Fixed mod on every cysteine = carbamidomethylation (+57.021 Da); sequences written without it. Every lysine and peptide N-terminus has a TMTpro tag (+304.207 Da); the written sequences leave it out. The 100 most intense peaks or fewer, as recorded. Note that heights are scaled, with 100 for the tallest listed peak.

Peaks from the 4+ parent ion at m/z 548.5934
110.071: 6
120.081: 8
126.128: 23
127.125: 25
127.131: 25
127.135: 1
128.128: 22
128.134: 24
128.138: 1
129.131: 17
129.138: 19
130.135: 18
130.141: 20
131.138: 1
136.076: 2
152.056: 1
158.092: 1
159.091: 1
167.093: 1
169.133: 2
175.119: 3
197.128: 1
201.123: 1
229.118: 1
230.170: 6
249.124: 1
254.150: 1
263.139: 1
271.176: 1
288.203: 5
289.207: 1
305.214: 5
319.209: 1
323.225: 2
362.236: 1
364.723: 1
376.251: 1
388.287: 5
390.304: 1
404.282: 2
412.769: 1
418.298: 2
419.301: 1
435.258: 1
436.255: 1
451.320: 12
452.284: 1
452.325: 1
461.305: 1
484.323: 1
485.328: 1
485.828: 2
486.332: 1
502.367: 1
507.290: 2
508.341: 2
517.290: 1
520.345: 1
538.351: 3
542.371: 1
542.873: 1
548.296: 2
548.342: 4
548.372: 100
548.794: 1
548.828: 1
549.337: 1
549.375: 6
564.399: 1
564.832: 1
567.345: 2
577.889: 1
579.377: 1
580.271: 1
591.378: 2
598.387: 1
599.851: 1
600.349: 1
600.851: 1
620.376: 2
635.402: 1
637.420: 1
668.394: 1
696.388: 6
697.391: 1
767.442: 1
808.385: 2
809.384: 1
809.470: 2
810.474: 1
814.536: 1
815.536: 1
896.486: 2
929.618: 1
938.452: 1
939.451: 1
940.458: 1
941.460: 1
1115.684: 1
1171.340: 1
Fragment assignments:
451.320,y1+ +K
485.828,y3++ +SK
542.371,y4++ +L
577.889,y5++ +A
635.402,y6++ +D
404.282,b1+ +V
567.345,b2+ +Y
696.388,b3+ +E
809.470,b4+ +L
668.394,a3+
136.076,immonium Y
305.214,whole tag
126.128,reporter
127.125,reporter
127.131,reporter
127.135,reporter
128.128,reporter
128.134,reporter
128.138,reporter
129.131,reporter
129.138,reporter
130.135,reporter
130.141,reporter
131.138,reporter
452.325,y1+ isotope
486.332,y3++ isotope
542.873,y4++ isotope
697.391,b3+ isotope
810.474,b4+ isotope
Suggested sequence: VYELIDALSKK
Match confidence: probable
Not ruled out: -
Modifications: only the fixed ones; Elemental formula: C83[13C]21H174N16[15N]6O27; Share of listed intensity explained: 53%; Backbone bonds with an ion: 9 of 10; Organism: Homo sapiens; Observed mass: 2190.344 Da

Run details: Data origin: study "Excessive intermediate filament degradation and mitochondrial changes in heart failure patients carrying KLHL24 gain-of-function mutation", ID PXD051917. Derived from Homo sapiens. Proteolysis: trypsin. The instrument in this experiment was Orbitrap Exploris 480; ions were fragmented by HCD.